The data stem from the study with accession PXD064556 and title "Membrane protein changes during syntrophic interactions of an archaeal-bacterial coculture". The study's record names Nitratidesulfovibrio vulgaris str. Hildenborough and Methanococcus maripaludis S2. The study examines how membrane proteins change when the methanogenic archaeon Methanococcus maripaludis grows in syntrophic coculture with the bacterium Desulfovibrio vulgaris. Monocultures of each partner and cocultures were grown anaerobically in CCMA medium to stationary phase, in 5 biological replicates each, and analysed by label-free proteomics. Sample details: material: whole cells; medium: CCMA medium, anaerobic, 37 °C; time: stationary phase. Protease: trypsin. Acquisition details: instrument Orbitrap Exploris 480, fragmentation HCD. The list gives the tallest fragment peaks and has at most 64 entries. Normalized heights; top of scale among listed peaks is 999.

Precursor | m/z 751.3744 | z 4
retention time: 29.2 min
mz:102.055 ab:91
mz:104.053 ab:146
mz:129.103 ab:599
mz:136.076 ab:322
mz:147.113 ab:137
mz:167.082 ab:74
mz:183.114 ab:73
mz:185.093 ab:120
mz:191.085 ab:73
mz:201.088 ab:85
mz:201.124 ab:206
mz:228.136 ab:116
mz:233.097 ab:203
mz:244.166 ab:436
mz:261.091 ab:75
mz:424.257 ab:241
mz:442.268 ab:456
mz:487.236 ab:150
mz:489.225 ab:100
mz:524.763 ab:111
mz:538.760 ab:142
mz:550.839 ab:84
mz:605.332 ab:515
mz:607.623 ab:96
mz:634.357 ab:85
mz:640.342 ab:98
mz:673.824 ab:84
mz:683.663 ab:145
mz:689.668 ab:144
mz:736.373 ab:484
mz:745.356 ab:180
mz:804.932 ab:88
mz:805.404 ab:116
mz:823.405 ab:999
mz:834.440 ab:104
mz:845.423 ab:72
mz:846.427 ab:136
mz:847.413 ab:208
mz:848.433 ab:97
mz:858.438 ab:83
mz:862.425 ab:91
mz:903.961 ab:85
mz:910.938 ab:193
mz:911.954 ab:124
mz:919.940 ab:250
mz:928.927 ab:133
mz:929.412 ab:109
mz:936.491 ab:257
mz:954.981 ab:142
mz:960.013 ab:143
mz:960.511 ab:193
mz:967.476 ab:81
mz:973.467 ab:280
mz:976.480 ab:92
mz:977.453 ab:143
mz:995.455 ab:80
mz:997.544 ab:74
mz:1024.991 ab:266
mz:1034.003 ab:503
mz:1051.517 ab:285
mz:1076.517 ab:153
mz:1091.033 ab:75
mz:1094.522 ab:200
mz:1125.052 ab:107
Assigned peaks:
102.06  a1
104.05  M immonium
129.10  y1-H2O
136.08  Y immonium
147.11  y1
183.11  int. LS-H2O
201.09  int. AE
201.12  int. LS
233.10  a2
244.17  y2
261.09  b2
424.26  y4-H2O
442.27  y4
489.23  b8-H2O²⁺
538.76  b9-H2O²⁺
605.33  y5
689.67  b18³⁺
736.37  y6
805.40  y21³⁺
823.41  y7
862.43  b15²⁺
910.94  b16-H2O²⁺
919.94  b16²⁺
936.49  y8
954.98  y17²⁺
967.48  b17-H2O²⁺
976.48  b17²⁺
995.46  b8
1024.99  b18-H2O²⁺
1034.00  b18²⁺
1051.52  y9
1076.52  b9-H2O
1094.52  b9
1125.05  b20-H2O²⁺
Putative IDs:
1. EMAEKYKDVPAKFGEDIDLSMYPTPK | confident
Modified residues: none; Elemental formula: C135H208N30O43S2; Mass error: +7.7 ppm; Explained intensity: 70%; Cleavages seen: 14 of 25; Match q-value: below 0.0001; From protein: SUF system FeS cluster assembly SufBD core domain-containing protein (MMP1169, Q6LY24); Location: 12-37; Neutral mass: 3001.468 Da